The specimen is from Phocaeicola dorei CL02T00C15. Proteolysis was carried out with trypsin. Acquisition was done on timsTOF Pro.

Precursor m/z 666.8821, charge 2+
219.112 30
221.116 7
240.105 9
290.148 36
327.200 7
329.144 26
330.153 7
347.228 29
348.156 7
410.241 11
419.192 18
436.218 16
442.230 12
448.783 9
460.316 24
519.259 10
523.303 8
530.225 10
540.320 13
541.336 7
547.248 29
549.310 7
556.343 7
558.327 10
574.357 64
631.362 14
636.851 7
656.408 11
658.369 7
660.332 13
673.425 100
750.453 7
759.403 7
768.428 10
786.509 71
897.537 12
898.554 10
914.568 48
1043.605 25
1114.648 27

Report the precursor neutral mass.
1331.750 Da, from (m/z − 1.00728) × 2.

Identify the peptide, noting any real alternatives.
AFAEQLVNLTVK 0.99

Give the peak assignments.
b2 = 219.11, b3 = 290.15, int(LVN) = 327.20, int(AEQ) = 329.14, y3 = 347.23, int(FAE) = 348.16, b4 = 419.19, int(AEQL) = 442.23, y8-18^2 = 448.78, y4 = 460.32, a5 = 519.26, b5-17 = 530.23, b5 = 547.25, y10-17^2 = 549.31, y5-18 = 556.34, y5 = 574.36, y11^2 = 631.36, y6-17 = 656.41, precursor-17^2 = 658.37, b6 = 660.33, y6 = 673.43, b7 = 759.40, y7 = 786.51, y8-17 = 897.54, y8 = 914.57, y9 = 1043.61, y10 = 1114.65